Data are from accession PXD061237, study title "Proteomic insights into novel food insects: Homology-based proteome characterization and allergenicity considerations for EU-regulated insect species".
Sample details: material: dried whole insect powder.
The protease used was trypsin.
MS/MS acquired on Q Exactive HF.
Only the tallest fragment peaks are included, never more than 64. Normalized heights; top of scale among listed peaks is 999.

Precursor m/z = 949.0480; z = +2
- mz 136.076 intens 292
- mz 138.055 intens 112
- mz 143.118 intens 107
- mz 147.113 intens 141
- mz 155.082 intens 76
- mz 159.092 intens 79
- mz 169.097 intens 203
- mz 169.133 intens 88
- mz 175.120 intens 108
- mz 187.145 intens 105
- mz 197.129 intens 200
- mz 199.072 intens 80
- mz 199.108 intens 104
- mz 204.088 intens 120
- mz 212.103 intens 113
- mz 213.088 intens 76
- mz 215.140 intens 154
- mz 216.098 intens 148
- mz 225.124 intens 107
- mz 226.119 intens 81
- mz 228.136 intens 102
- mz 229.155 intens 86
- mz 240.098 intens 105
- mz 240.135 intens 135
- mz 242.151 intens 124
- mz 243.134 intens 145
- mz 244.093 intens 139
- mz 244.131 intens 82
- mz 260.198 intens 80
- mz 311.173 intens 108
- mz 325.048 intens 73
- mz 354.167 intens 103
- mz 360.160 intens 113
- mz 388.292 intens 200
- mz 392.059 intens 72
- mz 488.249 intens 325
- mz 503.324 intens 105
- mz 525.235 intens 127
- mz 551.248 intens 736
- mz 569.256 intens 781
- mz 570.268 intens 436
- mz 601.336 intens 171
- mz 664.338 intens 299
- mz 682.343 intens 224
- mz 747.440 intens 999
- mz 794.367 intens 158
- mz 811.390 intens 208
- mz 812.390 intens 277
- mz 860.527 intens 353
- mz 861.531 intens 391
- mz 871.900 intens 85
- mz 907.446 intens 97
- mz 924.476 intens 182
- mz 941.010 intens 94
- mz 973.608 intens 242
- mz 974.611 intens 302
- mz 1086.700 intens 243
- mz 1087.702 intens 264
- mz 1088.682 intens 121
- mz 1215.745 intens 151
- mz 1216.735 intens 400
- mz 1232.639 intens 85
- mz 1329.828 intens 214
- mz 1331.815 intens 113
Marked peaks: 147.113 (y1), 260.198 (y2), 388.292 (y3), 503.324 (y4), 747.440 (y6), 860.527 (y7), 973.608 (y8), 1086.700 (y9), 1215.745 (y10), 225.124 (b2), 354.167 (b3), 569.256 (b5), 682.343 (b6), 811.390 (b7), 924.476 (b8), 551.248 (b5-H2O), 664.338 (b6-H2O), 794.367 (b7-NH3), 907.446 (b8-NH3), 197.129 (a2), 187.145 (int(TL-CO)), 215.140 (int(TL)), 216.098 (int(NT)), 243.134 (int(IE)), 244.093 (int(EN)), 244.131 (int(DK)), 360.160 (int(PFD)), 488.249 (int(PFDK)), 601.336 (int(PFDKL)), 1087.702 (y9 13C)
Leading candidate: [-17.0265]-QIENTLELLLPFDKLK
How sure: 99%
Competing matches: none found
Mods: cyclisation to pyroglutamate on the N-terminus; Chemical formula: C89H145N19O26; Calculated monoisotopic mass: 1896.0608 Da; Precursor error: +10.9 ppm; Explained intensity: 59%; Backbone bonds with an ion: 12 of 15; Protein: Apolipophorins (Q9U943); Observed mass: 1896.081 Da; Residues whose order the peaks leave open: Q1-I2, N4-T5, P11-F12